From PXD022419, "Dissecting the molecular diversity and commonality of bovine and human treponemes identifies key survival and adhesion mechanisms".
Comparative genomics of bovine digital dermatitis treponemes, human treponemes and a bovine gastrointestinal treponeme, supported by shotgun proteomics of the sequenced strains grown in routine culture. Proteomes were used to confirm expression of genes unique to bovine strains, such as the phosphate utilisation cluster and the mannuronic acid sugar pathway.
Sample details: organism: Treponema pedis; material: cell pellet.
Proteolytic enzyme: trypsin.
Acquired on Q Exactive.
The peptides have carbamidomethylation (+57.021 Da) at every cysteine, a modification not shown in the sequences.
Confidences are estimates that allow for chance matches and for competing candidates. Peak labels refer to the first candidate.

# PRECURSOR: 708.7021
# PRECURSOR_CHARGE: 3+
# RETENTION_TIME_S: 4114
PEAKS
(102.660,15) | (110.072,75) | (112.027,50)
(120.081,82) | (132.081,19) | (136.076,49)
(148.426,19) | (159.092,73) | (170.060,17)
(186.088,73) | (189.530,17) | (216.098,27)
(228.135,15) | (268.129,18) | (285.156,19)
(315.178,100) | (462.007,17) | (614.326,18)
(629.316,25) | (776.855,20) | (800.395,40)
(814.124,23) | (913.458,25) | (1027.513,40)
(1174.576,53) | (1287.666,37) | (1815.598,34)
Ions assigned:
| m/z | ion |
|---|---|
| 614.326 | y(4) |
| 800.395 | y(6) |
| 913.458 | y(7) |
| 1027.513 | y(8) |
| 1174.576 | y(9) |
| 1287.666 | y(10) |
| 186.088 | b(2) |
| 285.156 | b(3) |
| 268.129 | b(3)-NH3 |
| 216.098 | int TN |
| 228.135 | int NI |
| 110.072 | immonium H |
| 120.081 | immonium F |
| 136.076 | immonium Y |
Ranking: {"NAVTNISHLFNIGEYYLR": "90%"}
PTMs: none | Formula: C97H146N26O28 | Matched intensity: 57% | Bond coverage: 8 of 17 | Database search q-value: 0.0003 | Observed mass: 2123.084 Da | Residues whose order the peaks leave open: N1-A2, T4-H8, G13-E14, Y15-R18